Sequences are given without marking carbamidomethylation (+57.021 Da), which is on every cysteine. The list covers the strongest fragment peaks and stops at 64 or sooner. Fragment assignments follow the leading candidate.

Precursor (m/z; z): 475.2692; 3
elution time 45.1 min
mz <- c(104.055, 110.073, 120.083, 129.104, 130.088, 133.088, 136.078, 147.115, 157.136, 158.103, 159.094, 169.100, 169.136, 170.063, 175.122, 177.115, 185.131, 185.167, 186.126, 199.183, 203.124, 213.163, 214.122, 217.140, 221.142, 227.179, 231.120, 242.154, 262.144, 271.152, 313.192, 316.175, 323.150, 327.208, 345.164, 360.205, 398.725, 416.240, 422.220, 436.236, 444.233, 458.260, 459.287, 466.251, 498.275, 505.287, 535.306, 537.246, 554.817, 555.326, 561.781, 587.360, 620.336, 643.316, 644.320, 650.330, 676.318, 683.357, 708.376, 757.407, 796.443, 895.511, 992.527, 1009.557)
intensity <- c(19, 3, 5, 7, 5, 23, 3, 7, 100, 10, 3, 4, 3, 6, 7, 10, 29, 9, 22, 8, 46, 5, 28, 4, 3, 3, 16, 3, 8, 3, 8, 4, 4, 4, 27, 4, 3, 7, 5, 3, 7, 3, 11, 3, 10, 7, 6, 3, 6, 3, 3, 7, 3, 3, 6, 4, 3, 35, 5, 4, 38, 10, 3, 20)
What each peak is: 147.12 -> y1 +K, 262.14 -> y2 +D, 498.28 -> y4 +HV, 683.36 -> y6 +GQ, 796.44 -> y7 +L, 398.73 -> y7^2, 895.51 -> y8 +V, 1009.56 -> y9 +N, 505.29 -> y9^2, 554.82 -> y10^2 +V, 620.34 -> y11^2 +M, 185.13 -> b2 +AI, 316.18 -> b3 +M, 129.10 -> y1-H2O, 130.09 -> y1-NH3, 992.53 -> y9-NH3, 157.14 -> a2, 185.17 -> internal VL-CO, 186.13 -> internal VN-CO, 203.12 -> internal MV-CO, 213.16 -> internal VL, 214.12 -> internal VN, 231.12 -> internal MV, 313.19 -> internal VNV, 323.15 -> internal GQH, 327.21 -> internal NVL, 345.16 -> internal MVN, 422.22 -> internal GQHV, 436.24 -> internal LGQH, 444.23 -> internal MVNV, 104.06 -> imm. M, 110.07 -> imm. H
Assignment: AIMVNVLGQHVDK - 0.99
Modifications: none; Mass error: +14.3 ppm; Matched intensity: 74%; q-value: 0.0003; From protein: N5-carboxyaminoimidazole ribonucleotide synthase (purK, A0A1D2K8D7); Location: 310-322; Species: Brochothrix thermosphacta; Order not fixed by the main ion series: A1-I2, G8-Q9, H10-V11

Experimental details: Experimental condition: material: bacterial cells; medium: meat simulation medium; time: exponential growth phase. The proteins had been digested by trypsin. Precursors were fragmented using HCD; instrument: Q Exactive HF-X.